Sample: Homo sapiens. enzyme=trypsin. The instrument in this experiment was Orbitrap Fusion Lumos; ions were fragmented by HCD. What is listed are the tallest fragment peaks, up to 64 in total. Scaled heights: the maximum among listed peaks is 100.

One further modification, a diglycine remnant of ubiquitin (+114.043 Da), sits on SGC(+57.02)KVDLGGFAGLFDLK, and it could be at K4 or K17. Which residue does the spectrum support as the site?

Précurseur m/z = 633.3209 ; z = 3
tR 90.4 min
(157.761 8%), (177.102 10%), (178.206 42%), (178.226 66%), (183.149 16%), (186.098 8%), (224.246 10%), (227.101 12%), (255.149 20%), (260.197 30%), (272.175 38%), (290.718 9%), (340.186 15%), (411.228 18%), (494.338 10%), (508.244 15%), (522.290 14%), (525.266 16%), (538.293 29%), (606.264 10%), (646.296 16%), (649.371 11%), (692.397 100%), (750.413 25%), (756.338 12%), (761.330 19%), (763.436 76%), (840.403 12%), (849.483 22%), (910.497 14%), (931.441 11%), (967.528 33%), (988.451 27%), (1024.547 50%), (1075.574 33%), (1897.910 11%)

The modification must be on K4, not on K17, to fit y6 at 692.397, y7 at 763.436 and y9 at 967.528. Result: site K4, SGC(+57.02)K(+114.04)VDLGGFAGLFDLK.

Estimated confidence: near certain, 99%
Fragment ions:
| m/z | ion |
|---|---|
| 260.197 | y2 |
| 522.290 | y4 |
| 692.397 | y6 |
| 763.436 | y7 |
| 910.497 | y8 |
| 967.528 | y9 |
| 1024.547 | y10 |
| 646.296 | b5 |
| 761.330 | b6 |
| 931.441 | b8 |
| 988.451 | b9 |